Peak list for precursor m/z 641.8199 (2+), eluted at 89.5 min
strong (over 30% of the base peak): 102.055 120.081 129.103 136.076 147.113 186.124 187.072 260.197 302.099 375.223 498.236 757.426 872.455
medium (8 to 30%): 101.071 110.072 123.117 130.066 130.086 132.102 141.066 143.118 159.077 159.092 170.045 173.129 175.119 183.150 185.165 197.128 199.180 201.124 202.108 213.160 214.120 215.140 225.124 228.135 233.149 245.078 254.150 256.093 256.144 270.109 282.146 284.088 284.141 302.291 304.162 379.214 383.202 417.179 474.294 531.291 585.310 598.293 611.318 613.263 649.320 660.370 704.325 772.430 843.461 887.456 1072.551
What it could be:
1) [Gln->pyro-Glu]-QLGEDPWVDIK (prob. 0.99)
PTMs: cyclisation to pyroglutamate on the N-terminus
Elemental formula: C59H87N13O19
Precursor mass error: +0.9 ppm
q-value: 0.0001
Residues whose order the peaks leave open: Q1-L2
Ion assignments: Imm-Q 101.071; Imm-E 102.055; y1-H2O 129.103; y1-NH3 130.086; y1 147.113; Imm-W 159.092; a2 197.128; b2 225.124; a3 254.150; y2 260.197; b3 282.146; internal GED-H2O 284.088; internal GED 302.099; y3 375.223; y6^2 379.214; y4 474.294; internal DPWV 498.236; internal PWVDI 611.318; y5 660.370; y6 757.426; y7 872.455

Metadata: Proteolysis was carried out with trypsin. Spectra were recorded on Q Exactive HF-X using HCD fragmentation.